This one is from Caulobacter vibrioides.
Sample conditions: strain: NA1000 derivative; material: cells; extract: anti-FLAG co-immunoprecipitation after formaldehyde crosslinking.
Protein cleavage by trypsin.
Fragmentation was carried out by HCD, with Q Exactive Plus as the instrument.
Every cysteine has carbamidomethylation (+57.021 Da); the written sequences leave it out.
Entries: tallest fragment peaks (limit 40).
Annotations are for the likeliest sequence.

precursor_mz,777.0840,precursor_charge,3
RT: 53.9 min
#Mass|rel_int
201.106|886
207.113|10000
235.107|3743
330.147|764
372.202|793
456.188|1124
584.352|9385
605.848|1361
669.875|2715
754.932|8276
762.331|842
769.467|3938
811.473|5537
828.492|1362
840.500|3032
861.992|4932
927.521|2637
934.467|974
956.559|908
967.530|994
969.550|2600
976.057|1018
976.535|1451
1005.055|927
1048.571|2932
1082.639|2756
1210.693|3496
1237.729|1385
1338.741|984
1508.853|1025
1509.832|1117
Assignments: 584.352 -> y6, 769.467 -> y8 +GK, 840.500 -> y9 +A, 969.550 -> y10 +E, 1082.639 -> y11 +L, 1210.693 -> y13 +GA, 605.848 -> y13 2+, 1338.741 -> y14 +Q, 669.875 -> y14 2+, 1508.853 -> y16 +GL, 754.932 -> y16 2+, 811.473 -> y17 2+ +L, 861.992 -> y18 2+ +T, 927.521 -> y19 2+ +M, 976.057 -> y20 2+ +P, 235.107 -> b2 +AY, 967.530 -> y20-NH3 2+, 207.113 -> a2, 330.147 -> int. PMT
Sequence: AYSGPMTLGLQGALEAGKPLAAGR [99%]
Calculated monoisotopic mass: 2328.2260 Da; Intensity explained: 82%; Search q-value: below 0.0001; Protein match: Glucan 1,4-beta-glucosidase (celD, A0A0H3C9L1); Organism: Caulobacter vibrioides; Stretches of unproven order: A1-Y2, S3-G4, G9-L10, G12-A13, G17-K18, P19-R24